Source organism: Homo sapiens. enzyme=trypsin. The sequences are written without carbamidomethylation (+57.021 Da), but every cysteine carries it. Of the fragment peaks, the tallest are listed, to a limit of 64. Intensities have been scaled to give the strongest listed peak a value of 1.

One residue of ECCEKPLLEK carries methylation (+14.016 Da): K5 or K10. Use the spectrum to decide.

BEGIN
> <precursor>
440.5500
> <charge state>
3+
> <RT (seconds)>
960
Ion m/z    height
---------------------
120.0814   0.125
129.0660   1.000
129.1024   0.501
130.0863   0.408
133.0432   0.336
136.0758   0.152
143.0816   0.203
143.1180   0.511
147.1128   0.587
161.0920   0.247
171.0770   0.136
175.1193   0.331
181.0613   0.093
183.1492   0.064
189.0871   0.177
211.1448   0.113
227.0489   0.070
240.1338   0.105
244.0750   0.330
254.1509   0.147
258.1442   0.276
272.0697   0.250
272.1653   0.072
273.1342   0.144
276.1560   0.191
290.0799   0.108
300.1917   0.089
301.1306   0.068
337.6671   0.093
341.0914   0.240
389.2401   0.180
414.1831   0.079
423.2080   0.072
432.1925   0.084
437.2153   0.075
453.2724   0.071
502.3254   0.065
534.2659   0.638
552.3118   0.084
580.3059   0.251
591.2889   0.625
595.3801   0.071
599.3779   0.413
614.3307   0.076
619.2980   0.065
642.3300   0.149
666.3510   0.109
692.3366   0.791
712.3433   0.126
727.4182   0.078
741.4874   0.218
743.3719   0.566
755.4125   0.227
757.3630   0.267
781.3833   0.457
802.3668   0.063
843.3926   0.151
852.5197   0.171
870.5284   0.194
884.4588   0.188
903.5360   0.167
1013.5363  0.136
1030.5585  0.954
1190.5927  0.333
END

ECCEK(me)PLLEK, modified at K5. For y1 at 147.1128, y2 at 276.1560 and y5 at 599.3779, K5 gives a match and placement on K10 gives none.

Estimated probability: 90%
Ions assigned:
y1-H2O	129.1024
y1-NH3	130.0863
immonium C(cam)	133.0432
y1	147.1128
y2-H2O	258.1442
b2-H2O	272.0697
y2	276.1560
b2	290.0799
y5^2	300.1917
y3	389.2401
internal-CEK(me)-H2O	414.1831
internal-CEK(me)	432.1925
internal-PLLE	453.2724
y4	502.3254
y5	599.3779
y6	741.4874
y7-H2O	852.5197
y7	870.5284
y8-NH3	1013.5363
y8	1030.5585
y9	1190.5927